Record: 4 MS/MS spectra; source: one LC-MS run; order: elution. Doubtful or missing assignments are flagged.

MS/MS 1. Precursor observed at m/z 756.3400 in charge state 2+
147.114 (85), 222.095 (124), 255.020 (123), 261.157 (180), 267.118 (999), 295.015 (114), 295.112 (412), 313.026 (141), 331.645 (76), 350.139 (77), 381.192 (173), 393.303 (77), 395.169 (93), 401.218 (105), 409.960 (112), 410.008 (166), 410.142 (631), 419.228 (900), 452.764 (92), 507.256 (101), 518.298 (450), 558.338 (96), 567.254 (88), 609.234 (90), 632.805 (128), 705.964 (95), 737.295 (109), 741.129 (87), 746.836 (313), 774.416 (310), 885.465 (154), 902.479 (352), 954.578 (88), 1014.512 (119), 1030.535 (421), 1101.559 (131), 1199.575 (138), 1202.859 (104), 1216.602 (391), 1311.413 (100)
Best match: MYDAQQQQVGTNK at M+1
Certainty: 90%
Runners-up: nothing close
Taxon: Homo sapiens
Observed mass: 1510.665 Da (M+1 peak)
Order not shown by the fragments: M1-Y2, G10-T11
Peaks accounted for: 147.114: y1 +K, 261.157: y2 +N, 419.228: y4 +GT, 518.298: y5 +V, 774.416: y7 +QQ, 902.479: y8 +Q, 1030.535: y9 +Q, 1101.559: y10 +A, 1216.602: y11 +D, 295.112: b2 +MY, 410.142: b3 +D, 609.234: b5 +AQ, 737.295: b6 +Q, 401.218: y4-H2O, 507.256: y9-NH3++, 1199.575: y11-NH3, 267.118: a2, 350.139: YDA internal

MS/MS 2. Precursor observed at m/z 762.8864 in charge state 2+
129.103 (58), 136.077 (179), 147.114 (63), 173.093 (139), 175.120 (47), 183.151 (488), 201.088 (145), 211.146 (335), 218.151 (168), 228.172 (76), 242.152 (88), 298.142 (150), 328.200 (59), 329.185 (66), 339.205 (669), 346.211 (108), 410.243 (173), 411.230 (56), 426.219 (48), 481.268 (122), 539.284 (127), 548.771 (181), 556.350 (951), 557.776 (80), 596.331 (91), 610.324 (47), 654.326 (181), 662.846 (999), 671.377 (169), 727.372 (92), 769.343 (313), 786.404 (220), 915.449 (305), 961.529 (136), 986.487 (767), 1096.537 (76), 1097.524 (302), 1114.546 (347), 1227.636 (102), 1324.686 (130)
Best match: AEPLQAEDDPLQAK
Certainty: 99%
Runners-up: nothing close
Taxon: Homo sapiens
Observed mass: 1523.758 Da
Order not shown by the fragments: P10-L11
Peaks accounted for: 147.114: y1 +K, 218.151: y2 +A, 346.211: y3 +Q, 556.350: y5 +PL, 671.377: y6 +D, 786.404: y7 +D, 915.449: y8 +E, 986.487: y9 +A, 1114.546: y10 +Q, 557.776: y10++, 1227.636: y11 +L, 1324.686: y12 +P, 662.846: y12++, 727.372: y13++ +E, 201.088: b2 +AE, 298.142: b3 +P, 411.230: b4 +L, 539.284: b5 +Q, 610.324: b6 +A, 129.103: y1-H2O, 328.200: y3-H2O, 329.185: y3-NH3, 1096.537: y10-H2O, 1097.524: y10-NH3, 548.771: y10-H2O++, 654.326: y12-NH3++, 173.093: a2, 183.151: PL-CO internal, 211.146: PL internal, 242.152: LQ internal, 339.205: PLQ internal, 410.243: PLQA internal

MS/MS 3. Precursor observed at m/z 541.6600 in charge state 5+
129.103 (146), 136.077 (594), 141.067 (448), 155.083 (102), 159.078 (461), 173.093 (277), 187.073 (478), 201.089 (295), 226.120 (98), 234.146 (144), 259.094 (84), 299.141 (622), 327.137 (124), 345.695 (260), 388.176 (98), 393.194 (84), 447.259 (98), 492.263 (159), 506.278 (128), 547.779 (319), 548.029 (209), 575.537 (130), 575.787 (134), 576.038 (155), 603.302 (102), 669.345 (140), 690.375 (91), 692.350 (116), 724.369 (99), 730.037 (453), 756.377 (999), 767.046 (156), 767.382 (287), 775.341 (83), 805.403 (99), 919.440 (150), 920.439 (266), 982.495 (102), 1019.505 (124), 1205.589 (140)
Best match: ADAEEPQEHIHIQ[+0.9840]WVDDDKNVSK
Certainty: 70%
Runners-up: ADAEEPQ[+0.9840]EHIHIQWVDDDKNVSK - 15%; anything else - 15%
The fragments leave the site open.
Taxon: Homo sapiens
Observed mass: 2703.264 Da
Peaks accounted for under the best match: 234.146: y2 +SK, 447.259: y4 +NV, 690.375: y6 +DK, 345.695: y6++, 805.403: y7 +D, 920.439: y8 +D, 1019.505: y9 +V, 1205.589: y10 +W, 603.302: y10++, 724.369: y12++ +IQ[+0.9840], 982.495: y16++, 187.073: b2 +AD, 129.103: y1-H2O, 159.078: a2

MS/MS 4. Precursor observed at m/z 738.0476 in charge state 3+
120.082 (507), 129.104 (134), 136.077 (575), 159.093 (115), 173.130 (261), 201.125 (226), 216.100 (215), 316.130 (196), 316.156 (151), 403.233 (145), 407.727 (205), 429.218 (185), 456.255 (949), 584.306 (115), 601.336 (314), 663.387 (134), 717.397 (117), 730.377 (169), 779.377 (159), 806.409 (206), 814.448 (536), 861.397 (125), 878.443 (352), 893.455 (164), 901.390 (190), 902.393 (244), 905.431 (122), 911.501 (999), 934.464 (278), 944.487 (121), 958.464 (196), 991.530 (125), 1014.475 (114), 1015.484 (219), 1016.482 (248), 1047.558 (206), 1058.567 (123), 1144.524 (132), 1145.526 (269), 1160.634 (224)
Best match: SLDITTSTTAYFPPGATLNNK
Certainty: 90%
Runners-up: nothing close
Taxon: Homo sapiens
Observed mass: 2211.121 Da
Order not shown by the fragments: S1-L2, I4-Y11, G15-K21
Peaks accounted for: 717.397: y7, 814.448: y8 +P, 407.727: y8++, 911.501: y9 +P, 456.255: y9++, 1058.567: y10 +F, 201.125: b2 +SL, 316.156: b3 +D, 129.104: y1-H2O, 173.130: a2, 120.082: imm F, 136.077: imm Y

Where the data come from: The sample was obtained from Homo sapiens. Enzyme: trypsin. Fragmentation was carried out by HCD.